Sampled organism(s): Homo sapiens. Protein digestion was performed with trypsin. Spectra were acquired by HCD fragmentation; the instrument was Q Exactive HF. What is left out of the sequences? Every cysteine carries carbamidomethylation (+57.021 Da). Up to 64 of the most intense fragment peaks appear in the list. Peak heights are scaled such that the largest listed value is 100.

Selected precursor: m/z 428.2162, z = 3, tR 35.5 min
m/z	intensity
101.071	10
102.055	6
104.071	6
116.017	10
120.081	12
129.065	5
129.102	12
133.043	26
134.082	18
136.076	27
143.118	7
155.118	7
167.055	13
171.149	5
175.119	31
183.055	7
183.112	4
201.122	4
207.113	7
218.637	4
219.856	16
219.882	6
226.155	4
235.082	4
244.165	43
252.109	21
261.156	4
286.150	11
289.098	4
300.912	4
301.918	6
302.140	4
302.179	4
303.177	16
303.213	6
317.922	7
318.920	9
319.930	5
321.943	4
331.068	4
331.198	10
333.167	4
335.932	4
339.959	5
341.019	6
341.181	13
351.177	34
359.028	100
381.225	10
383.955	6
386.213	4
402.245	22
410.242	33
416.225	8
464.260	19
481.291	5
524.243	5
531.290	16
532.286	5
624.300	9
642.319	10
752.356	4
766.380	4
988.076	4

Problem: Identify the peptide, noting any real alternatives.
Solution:
1) NHVLCQEVQR, 0.99

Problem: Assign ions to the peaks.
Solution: y1 at 175.119; y2 at 303.177; y3 at 402.245; y4 at 531.290; b2 at 252.109; b3 at 351.177; b4 at 464.260; b5 at 624.300; b6 at 752.356; y2-NH3 at 286.150; y5-NH3 at 642.319; b2-NH3 at 235.082; b3-H2O at 333.167; imm Q at 101.071; imm E at 102.055; imm C(cam) at 133.043

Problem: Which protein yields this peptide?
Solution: TPR and ankyrin repeat-containing protein 1 (TRANK1, O15050), residues 1154 to 1163.